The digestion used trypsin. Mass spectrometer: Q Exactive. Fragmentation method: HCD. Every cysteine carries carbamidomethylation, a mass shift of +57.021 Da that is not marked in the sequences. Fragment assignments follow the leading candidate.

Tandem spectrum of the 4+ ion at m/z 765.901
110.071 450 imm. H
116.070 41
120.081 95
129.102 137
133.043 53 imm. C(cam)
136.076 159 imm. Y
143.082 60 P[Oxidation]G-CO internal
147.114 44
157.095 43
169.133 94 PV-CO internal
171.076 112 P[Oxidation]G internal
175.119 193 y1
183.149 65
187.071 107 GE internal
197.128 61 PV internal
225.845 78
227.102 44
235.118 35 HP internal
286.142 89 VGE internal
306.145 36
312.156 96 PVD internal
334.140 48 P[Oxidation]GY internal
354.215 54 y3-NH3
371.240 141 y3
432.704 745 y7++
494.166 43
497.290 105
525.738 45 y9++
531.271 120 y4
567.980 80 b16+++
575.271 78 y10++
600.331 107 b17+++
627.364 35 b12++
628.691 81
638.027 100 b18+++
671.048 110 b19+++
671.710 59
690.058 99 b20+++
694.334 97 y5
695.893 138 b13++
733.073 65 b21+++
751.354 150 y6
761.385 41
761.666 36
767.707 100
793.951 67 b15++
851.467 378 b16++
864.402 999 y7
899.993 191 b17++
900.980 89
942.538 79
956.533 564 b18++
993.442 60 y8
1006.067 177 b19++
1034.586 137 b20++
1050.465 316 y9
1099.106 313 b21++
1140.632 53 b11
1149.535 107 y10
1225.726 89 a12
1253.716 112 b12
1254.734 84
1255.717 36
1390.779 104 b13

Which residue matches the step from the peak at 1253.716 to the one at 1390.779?
The peaks are 137.063 apart, matching histidine (H) with residue mass 137.059.

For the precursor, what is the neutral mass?
Mass (neutral) 3059.575 Da, computed as (m/z − 1.00728) × 4.

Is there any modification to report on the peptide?
Reportable modification: yes; oxidation on P22.

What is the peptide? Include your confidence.
1. RKPDGTTTLGLLHPVDPIVGEP[Oxidation]GYCPVR, probability 0.90

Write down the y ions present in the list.
y1, y3, y4, y5, y6, y7, y8, y9 and y10.

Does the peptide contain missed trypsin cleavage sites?
Missed cleavage count: 1; located after R1.

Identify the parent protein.
Bromodomain-containing protein 7 (BRD7, Q9NPI1), residues 343 to 370.

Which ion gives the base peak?
The peak at m/z 864.402 is y7: the last 7 residues (PGYCPVR), charge 1+.